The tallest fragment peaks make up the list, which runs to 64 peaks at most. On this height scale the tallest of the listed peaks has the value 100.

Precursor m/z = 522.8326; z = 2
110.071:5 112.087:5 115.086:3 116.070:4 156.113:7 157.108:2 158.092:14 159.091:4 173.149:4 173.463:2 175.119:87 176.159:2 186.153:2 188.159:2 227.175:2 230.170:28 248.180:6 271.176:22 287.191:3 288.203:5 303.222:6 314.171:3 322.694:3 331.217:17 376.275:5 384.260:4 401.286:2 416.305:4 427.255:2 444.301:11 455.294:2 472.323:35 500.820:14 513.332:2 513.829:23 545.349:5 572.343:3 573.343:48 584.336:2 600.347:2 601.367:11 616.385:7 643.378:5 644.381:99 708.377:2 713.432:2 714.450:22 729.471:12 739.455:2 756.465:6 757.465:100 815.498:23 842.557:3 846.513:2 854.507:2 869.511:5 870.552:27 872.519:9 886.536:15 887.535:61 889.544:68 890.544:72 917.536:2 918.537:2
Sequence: [+229.1629]-TIEALLR (confidence 99%)
Precursor mass error: -3.4 ppm
Share of listed intensity explained: 64%
Backbone bonds with an ion: 6 of 6
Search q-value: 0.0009
Source protein: Large ribosomal subunit protein mL50 (CTHT_0044990, G0S991)
Residues: 330-336
Taxon: Chaetomium thermophilum
Neutral mass: 1043.651 Da
Order taken from the database: none
Marked peaks:
175.119  y1
288.203  y2
401.286  y3
472.323  y4
601.367  y5
714.450  y6
331.217  b1
444.301  b2
573.343  b3
644.381  b4
757.465  b5
870.552  b6
157.108  y1-H2O
158.092  y1-NH3
271.176  y2-NH3
384.260  y3-NH3
455.294  y4-NH3
584.336  y5-NH3
739.455  b5-H2O
303.222  a1
416.305  a2
545.349  a3
616.385  a4
729.471  a5
842.557  a6
513.829  precursor-H2O^2
227.175  LL internal
314.171  IEA internal
427.255  IEAL internal
112.087  imm R-NH3
230.170  tag ion

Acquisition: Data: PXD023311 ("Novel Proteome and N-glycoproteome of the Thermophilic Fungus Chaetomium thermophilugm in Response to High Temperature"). Sample: Thermochaetoides thermophila. Sample details: strain: CGMCC 3.17990; material: mycelium; medium: CCM medium; time: 3 days growth; temperature: 30, 50 and 55 °C mixed in one TMT set; fraction: 17. Proteins were proteolysed with trypsin. Fragmentation by HCD; spectra measured on Q Exactive Plus.